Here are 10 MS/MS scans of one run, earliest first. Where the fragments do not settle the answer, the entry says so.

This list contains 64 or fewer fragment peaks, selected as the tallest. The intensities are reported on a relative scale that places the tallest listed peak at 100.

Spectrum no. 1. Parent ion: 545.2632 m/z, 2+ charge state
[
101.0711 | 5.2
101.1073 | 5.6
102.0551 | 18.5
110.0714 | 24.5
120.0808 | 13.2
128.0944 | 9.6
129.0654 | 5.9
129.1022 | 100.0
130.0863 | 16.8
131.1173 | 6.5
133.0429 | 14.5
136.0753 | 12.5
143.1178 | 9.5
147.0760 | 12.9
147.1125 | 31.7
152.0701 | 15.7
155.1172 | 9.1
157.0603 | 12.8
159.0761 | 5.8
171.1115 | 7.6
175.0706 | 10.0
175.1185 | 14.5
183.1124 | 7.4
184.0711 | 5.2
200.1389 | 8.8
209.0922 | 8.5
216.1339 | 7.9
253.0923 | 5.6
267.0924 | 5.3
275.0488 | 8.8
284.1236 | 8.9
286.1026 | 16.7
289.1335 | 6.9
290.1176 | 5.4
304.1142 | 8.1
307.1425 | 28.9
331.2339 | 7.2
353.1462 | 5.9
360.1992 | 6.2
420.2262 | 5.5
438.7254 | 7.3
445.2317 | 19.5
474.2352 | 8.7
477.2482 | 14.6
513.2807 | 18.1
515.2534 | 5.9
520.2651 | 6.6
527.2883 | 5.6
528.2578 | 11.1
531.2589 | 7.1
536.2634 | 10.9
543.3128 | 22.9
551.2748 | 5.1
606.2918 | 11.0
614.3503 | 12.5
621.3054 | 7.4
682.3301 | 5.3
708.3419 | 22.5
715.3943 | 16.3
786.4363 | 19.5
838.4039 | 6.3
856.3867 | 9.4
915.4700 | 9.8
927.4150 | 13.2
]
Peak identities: none
Peptide: no confident match

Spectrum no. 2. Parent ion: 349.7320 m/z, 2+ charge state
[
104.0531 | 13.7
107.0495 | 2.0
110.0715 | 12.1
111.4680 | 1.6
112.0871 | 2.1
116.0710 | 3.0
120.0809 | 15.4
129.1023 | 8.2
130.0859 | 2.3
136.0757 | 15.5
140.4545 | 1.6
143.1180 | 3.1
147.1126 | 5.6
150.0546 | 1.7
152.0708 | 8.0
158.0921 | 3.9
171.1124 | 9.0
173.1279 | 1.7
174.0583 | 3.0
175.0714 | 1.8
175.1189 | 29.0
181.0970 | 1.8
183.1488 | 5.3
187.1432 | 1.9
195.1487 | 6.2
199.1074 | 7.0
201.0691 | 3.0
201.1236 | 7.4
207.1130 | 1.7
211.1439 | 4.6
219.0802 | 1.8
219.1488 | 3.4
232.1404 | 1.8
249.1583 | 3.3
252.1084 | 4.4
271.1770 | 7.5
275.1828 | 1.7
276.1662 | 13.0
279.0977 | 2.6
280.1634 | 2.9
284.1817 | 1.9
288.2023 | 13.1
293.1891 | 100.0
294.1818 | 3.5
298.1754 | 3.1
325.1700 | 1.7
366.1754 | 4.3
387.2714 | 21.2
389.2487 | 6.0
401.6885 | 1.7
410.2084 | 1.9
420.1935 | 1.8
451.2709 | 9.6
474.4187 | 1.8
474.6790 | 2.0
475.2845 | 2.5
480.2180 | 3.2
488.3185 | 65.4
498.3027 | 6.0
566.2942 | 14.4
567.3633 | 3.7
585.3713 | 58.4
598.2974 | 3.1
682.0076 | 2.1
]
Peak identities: none
Peptide: no confident match

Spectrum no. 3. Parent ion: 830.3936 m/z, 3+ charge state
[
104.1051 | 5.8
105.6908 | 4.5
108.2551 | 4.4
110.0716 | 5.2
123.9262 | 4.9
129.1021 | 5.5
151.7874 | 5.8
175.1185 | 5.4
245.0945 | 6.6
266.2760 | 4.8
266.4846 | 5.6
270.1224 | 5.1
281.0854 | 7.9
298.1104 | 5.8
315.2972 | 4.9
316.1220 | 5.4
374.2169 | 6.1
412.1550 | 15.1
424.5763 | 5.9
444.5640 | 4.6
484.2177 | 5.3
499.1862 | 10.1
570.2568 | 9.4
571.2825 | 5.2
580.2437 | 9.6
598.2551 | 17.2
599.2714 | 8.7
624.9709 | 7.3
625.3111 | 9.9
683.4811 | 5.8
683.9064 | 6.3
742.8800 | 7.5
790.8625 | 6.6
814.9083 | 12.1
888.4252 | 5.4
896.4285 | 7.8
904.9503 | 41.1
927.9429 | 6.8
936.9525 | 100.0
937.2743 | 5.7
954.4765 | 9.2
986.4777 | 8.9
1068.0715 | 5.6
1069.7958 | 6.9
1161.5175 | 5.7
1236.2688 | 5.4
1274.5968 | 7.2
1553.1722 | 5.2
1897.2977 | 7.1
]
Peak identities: none
Peptide: no confident match

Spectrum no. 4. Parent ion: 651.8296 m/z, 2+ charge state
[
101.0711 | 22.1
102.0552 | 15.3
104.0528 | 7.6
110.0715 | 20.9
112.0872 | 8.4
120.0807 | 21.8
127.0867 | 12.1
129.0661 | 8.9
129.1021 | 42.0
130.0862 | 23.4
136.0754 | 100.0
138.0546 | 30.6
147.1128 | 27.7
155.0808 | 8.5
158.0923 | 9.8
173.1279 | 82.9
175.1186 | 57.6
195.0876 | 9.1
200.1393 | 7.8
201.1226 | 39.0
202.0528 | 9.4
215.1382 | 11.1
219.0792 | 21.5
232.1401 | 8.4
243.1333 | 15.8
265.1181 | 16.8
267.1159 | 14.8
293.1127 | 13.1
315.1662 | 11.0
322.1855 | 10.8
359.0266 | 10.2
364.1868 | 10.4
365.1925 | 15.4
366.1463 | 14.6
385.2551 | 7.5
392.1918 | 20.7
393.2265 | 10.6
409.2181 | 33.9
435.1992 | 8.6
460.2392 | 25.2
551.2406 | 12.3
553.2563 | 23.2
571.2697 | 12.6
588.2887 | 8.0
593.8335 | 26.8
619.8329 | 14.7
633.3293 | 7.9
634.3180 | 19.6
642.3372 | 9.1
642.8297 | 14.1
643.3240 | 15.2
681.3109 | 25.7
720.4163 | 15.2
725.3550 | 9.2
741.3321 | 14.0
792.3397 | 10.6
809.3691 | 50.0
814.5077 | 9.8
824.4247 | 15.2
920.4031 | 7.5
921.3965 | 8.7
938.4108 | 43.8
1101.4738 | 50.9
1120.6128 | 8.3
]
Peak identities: none
Peptide: none found
A peptide near this m/z would explain some peaks: SLYEQQC[+57.0215]AFR, 2+, precursor 651.30. Ions: 175.1186: y1; 201.1226: b2; 322.1855: y2; 364.1868: b3; 393.2265: y3; 553.2563: y4; 681.3109: y5; 809.3691: y6; 938.4108: y7; 1101.4738: y8

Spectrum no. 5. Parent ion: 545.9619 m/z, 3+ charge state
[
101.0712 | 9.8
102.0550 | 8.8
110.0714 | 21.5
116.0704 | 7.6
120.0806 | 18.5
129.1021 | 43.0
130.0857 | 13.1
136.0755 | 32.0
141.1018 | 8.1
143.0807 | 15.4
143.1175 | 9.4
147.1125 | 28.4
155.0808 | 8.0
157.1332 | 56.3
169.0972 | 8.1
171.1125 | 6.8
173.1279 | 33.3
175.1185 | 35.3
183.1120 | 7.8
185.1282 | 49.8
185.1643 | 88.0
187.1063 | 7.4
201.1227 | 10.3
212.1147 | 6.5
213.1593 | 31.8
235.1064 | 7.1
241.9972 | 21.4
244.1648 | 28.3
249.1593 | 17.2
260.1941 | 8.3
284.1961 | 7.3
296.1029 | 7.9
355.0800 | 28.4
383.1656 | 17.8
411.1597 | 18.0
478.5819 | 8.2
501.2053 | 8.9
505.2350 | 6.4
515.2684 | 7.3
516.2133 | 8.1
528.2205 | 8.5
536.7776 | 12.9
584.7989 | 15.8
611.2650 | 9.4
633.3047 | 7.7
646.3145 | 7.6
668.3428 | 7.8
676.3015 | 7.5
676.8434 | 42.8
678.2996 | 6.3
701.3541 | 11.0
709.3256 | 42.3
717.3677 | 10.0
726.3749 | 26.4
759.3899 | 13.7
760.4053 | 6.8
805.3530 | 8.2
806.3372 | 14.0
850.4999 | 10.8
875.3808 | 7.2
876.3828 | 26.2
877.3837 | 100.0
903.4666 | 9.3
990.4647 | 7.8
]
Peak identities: 147.1125: y1; 260.1941: y2; 903.4666: y9; 584.7989: y11 2+; 676.8434: y13 2+; 726.3749: y14 2+; 185.1282: b2; 284.1961: b3; 129.1021: y1-H2O; 130.0857: y1-NH3; 717.3677: y14-H2O 2+; 157.1332: a2; 101.0712: immonium Q; 102.0550: immonium E; 110.0714: immonium H
Peptide: AIVPSHQGTAIDGELK
Assignment confidence: 0.90

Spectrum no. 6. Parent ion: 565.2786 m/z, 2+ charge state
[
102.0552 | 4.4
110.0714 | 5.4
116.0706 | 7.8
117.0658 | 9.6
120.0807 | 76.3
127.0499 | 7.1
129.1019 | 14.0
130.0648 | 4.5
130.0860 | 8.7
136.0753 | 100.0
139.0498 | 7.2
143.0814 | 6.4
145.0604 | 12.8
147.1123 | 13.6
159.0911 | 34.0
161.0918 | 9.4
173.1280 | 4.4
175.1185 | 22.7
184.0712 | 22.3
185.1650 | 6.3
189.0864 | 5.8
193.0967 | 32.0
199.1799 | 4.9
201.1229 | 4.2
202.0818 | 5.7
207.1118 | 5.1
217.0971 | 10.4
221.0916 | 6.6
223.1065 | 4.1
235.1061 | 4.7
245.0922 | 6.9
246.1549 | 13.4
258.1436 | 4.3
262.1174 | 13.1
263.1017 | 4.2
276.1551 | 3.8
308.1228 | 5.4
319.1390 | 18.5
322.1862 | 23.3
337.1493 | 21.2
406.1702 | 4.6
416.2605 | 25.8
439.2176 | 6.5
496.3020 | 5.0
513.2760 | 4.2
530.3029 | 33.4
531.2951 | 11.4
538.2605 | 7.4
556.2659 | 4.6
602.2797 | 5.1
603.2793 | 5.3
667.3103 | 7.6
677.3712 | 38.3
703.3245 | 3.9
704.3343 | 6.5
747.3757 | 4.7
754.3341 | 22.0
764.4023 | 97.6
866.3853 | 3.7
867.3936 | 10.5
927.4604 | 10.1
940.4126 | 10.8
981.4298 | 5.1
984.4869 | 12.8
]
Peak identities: none
Peptide: no confident match

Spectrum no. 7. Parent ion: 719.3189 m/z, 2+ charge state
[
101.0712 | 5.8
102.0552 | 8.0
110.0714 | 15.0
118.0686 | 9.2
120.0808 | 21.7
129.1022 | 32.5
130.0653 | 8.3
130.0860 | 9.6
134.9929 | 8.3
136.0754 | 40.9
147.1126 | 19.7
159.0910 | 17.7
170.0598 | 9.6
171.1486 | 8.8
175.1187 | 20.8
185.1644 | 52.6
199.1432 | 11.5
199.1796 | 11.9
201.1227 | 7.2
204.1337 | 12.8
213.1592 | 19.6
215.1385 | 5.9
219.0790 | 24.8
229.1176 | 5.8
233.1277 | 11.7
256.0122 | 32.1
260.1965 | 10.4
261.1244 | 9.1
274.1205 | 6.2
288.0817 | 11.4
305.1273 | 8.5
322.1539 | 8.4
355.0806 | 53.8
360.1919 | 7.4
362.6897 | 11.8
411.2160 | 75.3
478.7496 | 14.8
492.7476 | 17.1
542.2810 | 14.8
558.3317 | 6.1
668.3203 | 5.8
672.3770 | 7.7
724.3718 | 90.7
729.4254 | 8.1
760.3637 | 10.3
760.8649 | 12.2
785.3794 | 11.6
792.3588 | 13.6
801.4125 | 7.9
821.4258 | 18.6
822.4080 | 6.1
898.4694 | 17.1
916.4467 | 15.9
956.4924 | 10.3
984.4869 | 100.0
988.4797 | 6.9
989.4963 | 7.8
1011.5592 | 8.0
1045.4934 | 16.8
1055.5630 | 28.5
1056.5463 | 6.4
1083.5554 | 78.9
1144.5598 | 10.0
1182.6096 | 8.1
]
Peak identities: none
Peptide: not identified

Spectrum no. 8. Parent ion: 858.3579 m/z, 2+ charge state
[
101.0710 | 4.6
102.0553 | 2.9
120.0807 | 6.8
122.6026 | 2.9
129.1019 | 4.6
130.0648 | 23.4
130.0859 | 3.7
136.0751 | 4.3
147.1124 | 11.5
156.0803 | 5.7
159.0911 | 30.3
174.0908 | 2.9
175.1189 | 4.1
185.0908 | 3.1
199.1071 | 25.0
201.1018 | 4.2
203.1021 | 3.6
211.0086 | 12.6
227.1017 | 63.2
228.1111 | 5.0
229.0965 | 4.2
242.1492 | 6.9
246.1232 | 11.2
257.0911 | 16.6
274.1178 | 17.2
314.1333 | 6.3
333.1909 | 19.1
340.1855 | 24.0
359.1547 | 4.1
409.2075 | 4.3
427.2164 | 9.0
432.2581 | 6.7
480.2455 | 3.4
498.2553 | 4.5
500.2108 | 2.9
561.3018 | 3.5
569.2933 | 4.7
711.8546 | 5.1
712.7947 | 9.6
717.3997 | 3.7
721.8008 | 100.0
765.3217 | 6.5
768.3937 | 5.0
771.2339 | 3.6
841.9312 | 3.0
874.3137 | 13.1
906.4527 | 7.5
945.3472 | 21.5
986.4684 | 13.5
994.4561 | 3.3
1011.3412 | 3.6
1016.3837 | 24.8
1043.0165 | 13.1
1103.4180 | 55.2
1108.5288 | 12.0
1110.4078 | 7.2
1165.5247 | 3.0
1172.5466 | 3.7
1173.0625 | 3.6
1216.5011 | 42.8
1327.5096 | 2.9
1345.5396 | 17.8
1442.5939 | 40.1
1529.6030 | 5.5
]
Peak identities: none
Peptide: no peptide assigned

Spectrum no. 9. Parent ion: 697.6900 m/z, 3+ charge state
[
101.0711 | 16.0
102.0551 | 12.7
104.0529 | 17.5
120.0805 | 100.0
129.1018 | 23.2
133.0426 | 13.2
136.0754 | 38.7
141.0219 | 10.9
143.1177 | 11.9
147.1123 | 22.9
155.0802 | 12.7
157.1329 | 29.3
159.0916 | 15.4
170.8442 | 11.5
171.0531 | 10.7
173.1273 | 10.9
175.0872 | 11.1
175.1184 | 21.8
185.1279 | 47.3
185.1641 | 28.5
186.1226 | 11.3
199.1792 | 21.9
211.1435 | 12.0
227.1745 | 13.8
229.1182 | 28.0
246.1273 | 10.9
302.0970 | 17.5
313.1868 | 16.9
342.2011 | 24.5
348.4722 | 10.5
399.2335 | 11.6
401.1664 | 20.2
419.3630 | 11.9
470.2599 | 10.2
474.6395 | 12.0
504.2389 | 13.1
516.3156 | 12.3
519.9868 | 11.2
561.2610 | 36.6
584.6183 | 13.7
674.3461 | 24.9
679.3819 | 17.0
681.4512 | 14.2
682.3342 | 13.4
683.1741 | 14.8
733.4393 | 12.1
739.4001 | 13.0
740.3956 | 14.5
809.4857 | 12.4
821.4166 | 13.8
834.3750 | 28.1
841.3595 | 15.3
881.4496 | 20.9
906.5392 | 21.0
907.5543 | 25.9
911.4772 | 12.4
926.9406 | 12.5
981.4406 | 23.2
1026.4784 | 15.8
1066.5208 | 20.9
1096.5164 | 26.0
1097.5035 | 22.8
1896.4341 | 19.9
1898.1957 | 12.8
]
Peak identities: 147.1123: y1; 504.2389: y5; 561.2610: y6; 674.3461: y7; 834.3750: y8; 981.4406: y9; 470.2599: b5; 740.3956: b8; 129.1018: y1-H2O; 186.1226: y2-H2O; 185.1641: a2; 120.0805: immonium F; 133.0426: immonium C(cam)
Peptide: VLDAAGNVISGLFC[+57.0215]IGDANGK
Assignment confidence: 0.90

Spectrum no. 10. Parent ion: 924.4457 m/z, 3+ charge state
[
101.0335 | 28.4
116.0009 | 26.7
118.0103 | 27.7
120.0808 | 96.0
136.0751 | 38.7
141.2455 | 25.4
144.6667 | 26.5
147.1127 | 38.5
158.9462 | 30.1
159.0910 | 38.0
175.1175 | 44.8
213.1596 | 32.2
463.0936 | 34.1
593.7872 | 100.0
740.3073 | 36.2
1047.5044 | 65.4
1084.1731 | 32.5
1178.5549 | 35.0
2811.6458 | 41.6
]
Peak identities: none
Peptide: no reliable match

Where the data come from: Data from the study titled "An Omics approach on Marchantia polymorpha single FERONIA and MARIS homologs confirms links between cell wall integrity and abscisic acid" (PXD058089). Species: Marchantia polymorpha. Digestion enzyme: trypsin. For these measurements the instrument was Q Exactive Plus and fragmentation was done by HCD.